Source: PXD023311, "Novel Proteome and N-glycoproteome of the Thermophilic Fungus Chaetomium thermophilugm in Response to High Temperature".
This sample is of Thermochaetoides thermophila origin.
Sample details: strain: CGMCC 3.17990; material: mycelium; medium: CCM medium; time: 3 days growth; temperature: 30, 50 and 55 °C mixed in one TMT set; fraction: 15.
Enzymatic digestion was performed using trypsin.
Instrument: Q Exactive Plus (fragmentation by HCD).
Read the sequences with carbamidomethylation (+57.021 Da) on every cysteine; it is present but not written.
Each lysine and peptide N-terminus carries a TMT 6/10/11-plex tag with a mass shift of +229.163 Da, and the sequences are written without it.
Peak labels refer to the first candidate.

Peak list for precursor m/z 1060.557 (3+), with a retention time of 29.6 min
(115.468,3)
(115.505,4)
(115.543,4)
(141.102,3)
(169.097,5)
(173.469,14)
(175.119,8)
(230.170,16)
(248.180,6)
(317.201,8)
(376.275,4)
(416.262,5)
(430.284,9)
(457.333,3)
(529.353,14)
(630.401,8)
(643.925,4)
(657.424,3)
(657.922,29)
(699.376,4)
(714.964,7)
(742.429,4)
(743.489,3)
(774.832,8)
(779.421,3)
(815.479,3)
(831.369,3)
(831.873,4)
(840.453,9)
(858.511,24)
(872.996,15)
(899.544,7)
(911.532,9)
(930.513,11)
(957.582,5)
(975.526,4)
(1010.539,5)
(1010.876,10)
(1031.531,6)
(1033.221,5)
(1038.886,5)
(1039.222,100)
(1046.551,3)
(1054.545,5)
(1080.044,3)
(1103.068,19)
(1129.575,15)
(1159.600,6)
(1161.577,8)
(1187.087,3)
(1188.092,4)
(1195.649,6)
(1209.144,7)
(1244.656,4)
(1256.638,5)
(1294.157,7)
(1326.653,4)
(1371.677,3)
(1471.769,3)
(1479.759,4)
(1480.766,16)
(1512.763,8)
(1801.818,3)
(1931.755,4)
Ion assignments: 1039.22 [parent-64(3+)]; 657.92 [b8(2+)]; 858.51 [b6]; 1103.07 [b15(2+)]; 230.17 [cleaved tag]; 1129.58 [y18-64(2+)]; 873.00 [b11(2+)]; 529.35 [b3]; 930.51 [b12(2+)]; 430.28 [b2]; 911.53 [y9-64]; 317.20 [b1]; 630.40 [b4]; 175.12 [y1]; 1161.58 [y18(2+)]; 1209.14 [b17(2+)]; 1159.60 [b16(2+)]; 416.26 [y4]; 1256.64 [y12-64]; 957.58 [b7]; 1054.55 [parent-18(3+)]; 1244.66 [b18(2+)]; 975.53 [y9]; 699.38 [y7-64]; 743.49 [b5]; 1371.68 [y13-64]; 1801.82 [y16-64]; 815.48 [b10(2+)]
Call: SLVTLDVKPW(+31.99)DDETDLVAM(+15.99)EAAVR
Probability correct: 0.85
Other contenders: none of these, probability 0.15
PTMs: dioxidation on W10 and oxidation on M19
Protein: Elongation factor 1-beta (CTHT_0047780, G0SAU1)
Protein's organism: Chaetomium thermophilum
Observed mass: 3178.649 Da